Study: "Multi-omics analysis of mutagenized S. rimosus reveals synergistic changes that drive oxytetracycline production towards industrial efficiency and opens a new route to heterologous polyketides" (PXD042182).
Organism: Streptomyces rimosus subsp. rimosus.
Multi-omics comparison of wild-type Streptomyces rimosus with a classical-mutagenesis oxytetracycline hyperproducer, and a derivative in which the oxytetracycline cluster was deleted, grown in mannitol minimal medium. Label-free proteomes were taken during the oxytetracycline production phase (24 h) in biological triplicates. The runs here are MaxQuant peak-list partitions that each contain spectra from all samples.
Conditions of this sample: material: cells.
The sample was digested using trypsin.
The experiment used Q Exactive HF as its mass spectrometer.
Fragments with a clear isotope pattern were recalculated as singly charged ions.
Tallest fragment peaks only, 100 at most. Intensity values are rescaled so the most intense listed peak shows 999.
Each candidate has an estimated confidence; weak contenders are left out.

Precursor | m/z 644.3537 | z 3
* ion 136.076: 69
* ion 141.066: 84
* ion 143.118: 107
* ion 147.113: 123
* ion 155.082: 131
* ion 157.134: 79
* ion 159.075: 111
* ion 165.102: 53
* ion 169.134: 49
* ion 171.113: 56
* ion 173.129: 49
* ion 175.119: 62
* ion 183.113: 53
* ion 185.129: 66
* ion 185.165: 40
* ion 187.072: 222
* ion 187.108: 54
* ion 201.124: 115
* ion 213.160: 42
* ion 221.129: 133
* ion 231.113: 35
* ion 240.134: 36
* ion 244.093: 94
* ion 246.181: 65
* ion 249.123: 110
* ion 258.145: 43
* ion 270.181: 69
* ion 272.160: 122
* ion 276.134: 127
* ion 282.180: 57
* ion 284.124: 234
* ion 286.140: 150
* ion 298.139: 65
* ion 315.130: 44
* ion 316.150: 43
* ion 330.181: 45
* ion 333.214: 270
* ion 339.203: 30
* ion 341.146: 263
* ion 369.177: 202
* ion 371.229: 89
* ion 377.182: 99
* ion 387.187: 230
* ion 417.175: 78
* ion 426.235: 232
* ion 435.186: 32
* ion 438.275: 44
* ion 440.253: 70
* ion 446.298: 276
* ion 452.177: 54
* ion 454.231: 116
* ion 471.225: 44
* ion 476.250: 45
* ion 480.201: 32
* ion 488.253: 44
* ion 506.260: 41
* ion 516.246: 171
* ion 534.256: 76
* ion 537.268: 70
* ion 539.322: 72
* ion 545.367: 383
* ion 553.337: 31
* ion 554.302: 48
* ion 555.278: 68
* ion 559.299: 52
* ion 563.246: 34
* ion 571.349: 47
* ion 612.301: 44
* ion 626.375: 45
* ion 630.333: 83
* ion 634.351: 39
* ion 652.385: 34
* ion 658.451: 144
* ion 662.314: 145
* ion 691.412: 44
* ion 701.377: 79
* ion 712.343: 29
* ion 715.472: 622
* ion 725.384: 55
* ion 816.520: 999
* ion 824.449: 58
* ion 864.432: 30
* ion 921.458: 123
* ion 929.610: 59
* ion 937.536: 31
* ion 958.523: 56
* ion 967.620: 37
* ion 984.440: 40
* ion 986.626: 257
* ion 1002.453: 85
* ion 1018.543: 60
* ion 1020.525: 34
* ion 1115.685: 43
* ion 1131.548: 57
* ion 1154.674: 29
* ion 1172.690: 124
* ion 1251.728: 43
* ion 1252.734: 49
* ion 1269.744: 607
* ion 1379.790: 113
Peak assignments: 143.118 internal GI-CO | 147.113 y1 | 155.082 internal PG | 159.075 a2 | 171.113 internal GI | 173.129 internal VT-CO | 183.113 internal VT-H2O | 185.165 internal IV-CO | 187.072 b2 | 187.108 internal SV | 201.124 internal VT | 213.160 internal IV | 221.129 internal TF-CO | 231.113 internal TF-H2O | 244.093 internal GEG | 246.181 y2 | 249.123 internal TF | 258.145 a3 | 270.181 internal GIV | 272.160 internal GIT | 276.134 internal FQ | 284.124 internal PGE | 286.140 b3 | 298.139 internal DVT-H2O | 316.150 internal DVT | 333.214 y3 | 341.146 internal PGEG | 369.177 b4-H2O | 371.229 internal TGIV | 377.182 internal TFQ | 387.187 b4 | 446.298 y4 | 454.231 internal PGEGI | 476.250 internal VTFQ | 506.260 a5 | 516.246 b5-H2O | 534.256 b5 | 545.367 y5 | 555.278 internal PGEGIT | 626.375 y13-H2O(2+) | 658.451 y6 | 662.314 b6 | 715.472 y7 | 816.520 y8 | 929.610 y9 | 984.440 b10-H2O | 986.626 y10 | 1002.453 b10 | 1154.674 y12-H2O | 1172.690 y12 | 1251.728 y13-H2O | 1252.734 y13-H2O isotope | 1269.744 y13 | 1379.790 y14-H2O
Rank 1: ADVTFQPGEGITGIVLSVK (99%)
Calculated monoisotopic mass: 1930.0411 Da; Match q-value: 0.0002; Protein: Peroxiredoxin OsmC (osmC, A0ABY3Z6D7); Taxon: Streptomyces rimosus; Neutral mass: 1930.039 Da; Residues whose order the peaks leave open: A1-D2, G8-E9